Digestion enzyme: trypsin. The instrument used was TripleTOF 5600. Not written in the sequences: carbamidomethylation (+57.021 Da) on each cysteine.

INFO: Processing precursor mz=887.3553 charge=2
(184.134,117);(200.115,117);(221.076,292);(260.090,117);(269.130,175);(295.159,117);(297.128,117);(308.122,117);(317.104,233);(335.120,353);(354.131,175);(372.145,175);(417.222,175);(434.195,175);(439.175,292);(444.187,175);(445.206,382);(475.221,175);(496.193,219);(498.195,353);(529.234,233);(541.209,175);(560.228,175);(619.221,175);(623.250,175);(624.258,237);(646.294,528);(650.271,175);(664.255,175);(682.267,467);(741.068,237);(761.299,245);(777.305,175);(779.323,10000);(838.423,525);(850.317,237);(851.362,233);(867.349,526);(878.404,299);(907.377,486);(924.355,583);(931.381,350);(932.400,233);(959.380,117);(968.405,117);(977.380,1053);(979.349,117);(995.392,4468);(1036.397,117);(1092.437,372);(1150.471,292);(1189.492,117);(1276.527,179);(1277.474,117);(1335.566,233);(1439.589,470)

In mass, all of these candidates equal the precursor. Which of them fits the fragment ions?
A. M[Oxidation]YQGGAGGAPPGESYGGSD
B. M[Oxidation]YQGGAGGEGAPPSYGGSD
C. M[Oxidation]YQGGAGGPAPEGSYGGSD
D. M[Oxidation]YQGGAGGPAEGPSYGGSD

B, sequence M[Oxidation]YQGGAGGEGAPPSYGGSD.

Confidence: near certain, 99%
Fragment assignments: y2+ (221.08); y3-H2O+ (260.09); int SYG (308.12); y4-H2O+ (317.10); y4+ (335.12); int PPSY (445.21); b4+ (496.19); y7-H2O+ (664.26); y7+ (682.27); y8-H2O+ (761.30); y8+ (779.32); b9-NH3+ (850.32); y10+ (907.38); b10+ (924.36); b11-H2O+ (977.38); b11+ (995.39); b12+ (1092.44); y13+ (1150.47); b13+ (1189.49); b14+ (1276.53); y16+ (1335.57); b15+ (1439.59)